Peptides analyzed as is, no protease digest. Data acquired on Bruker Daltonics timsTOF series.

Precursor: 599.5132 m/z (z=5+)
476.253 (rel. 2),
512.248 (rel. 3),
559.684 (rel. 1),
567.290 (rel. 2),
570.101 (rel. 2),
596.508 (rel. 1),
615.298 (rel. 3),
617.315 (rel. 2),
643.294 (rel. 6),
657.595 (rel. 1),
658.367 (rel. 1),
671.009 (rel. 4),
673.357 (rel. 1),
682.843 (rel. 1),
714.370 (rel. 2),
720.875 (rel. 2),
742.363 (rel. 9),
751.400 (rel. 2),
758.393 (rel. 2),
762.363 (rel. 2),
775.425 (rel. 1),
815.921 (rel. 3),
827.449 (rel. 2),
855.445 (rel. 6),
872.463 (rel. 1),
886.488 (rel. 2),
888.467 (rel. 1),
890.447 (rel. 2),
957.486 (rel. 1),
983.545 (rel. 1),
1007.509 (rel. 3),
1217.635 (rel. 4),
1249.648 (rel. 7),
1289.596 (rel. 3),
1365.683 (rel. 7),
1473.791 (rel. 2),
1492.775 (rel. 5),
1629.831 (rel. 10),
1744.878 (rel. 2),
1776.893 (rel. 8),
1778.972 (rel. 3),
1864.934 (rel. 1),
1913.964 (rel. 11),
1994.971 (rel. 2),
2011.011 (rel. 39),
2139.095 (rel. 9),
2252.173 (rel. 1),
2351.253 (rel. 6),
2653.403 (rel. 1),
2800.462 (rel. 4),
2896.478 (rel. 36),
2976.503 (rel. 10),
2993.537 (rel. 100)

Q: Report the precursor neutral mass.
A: Multiplying (m/z − 1.00728) by 5 gives a neutral mass of 2992.530 Da.

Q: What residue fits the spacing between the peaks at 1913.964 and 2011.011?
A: Peak-to-peak difference 97.047; matches proline (P), residue mass 97.053.

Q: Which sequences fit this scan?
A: PSRNGMVLKPHFHKDWQRRVATWF, 0.99

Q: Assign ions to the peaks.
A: y9 1249.648, y11 1492.775, y13 1776.893, y14 1913.964, y14^2 957.486, y15 2011.011, y15^3 671.009, y16 2139.095, y17 2252.173, y18 2351.253, y21 2653.403, y23 2896.478, b5 512.248, b6 643.294, b7 742.363, b8 855.445, b9 983.545, b11 1217.635, b13^2 751.400, b14 1629.831, b15 1744.878, a6 615.298, a7 714.370, a8 827.449, precursor 2993.537, int. PHFHKD 762.363

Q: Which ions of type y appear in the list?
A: y9, y11, y13, y14, y15, y16, y17, y18, y21 and y23.